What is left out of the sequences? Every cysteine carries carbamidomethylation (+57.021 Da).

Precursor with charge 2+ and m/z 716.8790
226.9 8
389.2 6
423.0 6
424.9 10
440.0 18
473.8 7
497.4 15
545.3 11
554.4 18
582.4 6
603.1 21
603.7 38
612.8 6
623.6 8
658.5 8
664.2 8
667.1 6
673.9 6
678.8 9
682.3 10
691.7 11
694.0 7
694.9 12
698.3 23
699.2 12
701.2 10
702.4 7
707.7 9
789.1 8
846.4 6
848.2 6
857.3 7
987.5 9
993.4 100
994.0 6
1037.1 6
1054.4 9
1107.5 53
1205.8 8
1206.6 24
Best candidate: LIVNPSDDLSFGR (confidence 90%)
Matched intensity: 55% | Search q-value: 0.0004 | Organism: Trichococcus patagoniensis | Stretches of unproven order: P5-S10, F11-R13
Fragment assignments: b2 226.9, b4-NH3 423.0, b4 or y8-H2O++ 440.0, y9++ 497.4, y10-H2O++ 545.3, y10++ 554.4, y11++ 603.7, prec-H2O++ 707.7, y9 993.4, b10 1054.4, y10 1107.5, y11 1206.6

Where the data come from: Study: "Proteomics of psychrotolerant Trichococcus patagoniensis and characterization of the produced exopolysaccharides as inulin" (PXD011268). The analysed material came from Trichococcus patagoniensis. Experimental condition: strain: DSM 18806T; material: cells; treatment: growth at 0 °C; extract: French press lysate, in-gel tryptic digest; fraction: gel slice b. Proteins were proteolysed with trypsin. Precursors were fragmented using CID; instrument: LTQ Orbitrap. Expect fragment mass errors of up to 0.5 m/z.